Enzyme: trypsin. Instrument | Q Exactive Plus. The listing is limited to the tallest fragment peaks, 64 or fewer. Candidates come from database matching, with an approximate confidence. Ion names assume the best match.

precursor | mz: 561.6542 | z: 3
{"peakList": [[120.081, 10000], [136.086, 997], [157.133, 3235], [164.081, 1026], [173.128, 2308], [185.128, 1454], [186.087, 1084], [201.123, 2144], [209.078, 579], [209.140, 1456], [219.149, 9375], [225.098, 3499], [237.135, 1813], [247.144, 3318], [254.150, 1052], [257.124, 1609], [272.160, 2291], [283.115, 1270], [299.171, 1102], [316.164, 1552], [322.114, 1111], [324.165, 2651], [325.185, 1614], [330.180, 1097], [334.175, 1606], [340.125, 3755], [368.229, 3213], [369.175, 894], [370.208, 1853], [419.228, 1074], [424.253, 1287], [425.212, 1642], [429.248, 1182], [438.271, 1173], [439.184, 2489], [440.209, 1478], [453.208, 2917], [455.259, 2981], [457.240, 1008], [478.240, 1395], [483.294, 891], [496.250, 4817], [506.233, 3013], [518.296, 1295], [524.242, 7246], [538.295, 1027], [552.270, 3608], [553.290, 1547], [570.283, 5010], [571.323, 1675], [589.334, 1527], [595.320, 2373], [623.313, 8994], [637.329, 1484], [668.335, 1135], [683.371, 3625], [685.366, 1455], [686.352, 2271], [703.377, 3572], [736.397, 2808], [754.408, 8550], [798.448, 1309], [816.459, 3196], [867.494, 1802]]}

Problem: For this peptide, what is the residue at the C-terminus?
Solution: Residue: leucine or isoleucine (L/I).

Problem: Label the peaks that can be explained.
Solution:
120.081	imm F
157.133	internal LA-CO
173.128	internal SL-CO
185.128	internal LA
186.087	internal AN
201.123	internal SL
209.140	internal HV-CO
219.149	a2
225.098	internal SH
237.135	internal HV
247.144	b2
254.150	internal SLA-H2O
257.124	internal AAN
272.160	internal SLA
299.171	internal ANL
316.164	b3-H2O
322.114	internal DSH-H2O
324.165	internal SHV
334.175	b3
340.125	internal DSH
368.229	y3
370.208	internal LAAN
419.228	internal FSLA
429.248	b4-H2O
453.208	internal IDSH
455.259	y4
518.296	b5
570.283	y5
571.323	b6-H2O
589.334	b6
683.371	y6
685.366	b7-H2O
686.352	b7-NH3
703.377	b7
736.397	y7-H2O
754.408	y7
798.448	b8-H2O
816.459	b8
867.494	y8

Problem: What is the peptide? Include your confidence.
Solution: VFSLAANLIAIDSHVL
Assignment confidence: near certain
Other contenders: none

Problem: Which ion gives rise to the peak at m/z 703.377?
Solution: Ion b7 is the peak at m/z 703.377: the first 7 residues (VFSLAAN), charge 1+.